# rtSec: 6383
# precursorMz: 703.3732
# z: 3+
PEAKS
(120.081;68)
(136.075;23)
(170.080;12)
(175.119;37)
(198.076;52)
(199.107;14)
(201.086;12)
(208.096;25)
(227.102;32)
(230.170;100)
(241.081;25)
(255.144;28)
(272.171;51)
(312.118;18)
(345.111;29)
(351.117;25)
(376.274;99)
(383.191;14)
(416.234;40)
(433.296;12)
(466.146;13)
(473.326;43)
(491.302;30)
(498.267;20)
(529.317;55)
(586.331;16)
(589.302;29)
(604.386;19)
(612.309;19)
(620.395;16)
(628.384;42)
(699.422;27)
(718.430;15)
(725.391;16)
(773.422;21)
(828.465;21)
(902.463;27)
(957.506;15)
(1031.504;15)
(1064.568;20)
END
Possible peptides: {"[TMT6plex]-ADLVAEESPELLNPEPR": "99%"}
Molecular formula: C89[13C]4H151N22[15N]O32 | Calculated mass: 2107.1000 Da | Precursor error: -1.1 ppm | Backbone bonds with an ion: 12 of 16 | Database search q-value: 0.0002 | Observed mass: 2107.098 Da | Residues the ladder does not order: A1-D2, P9-L11, P14-E15
Fragment annotation: 230.17 is tag ion; 529.32 is b3; 272.17 is y2; 628.38 is b4; 416.23 is b2; 175.12 is y1; 255.14 is y2-NH3; 699.42 is b5; 828.47 is b6; 1064.57 is y9; 498.27 is y4; 612.31 is y5; 725.39 is y6; 957.51 is b7

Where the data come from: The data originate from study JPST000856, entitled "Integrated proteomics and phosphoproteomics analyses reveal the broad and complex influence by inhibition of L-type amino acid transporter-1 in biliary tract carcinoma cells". The specimen is from Homo sapiens. Digestion protease: trypsin. MS/MS acquired on Q Exactive.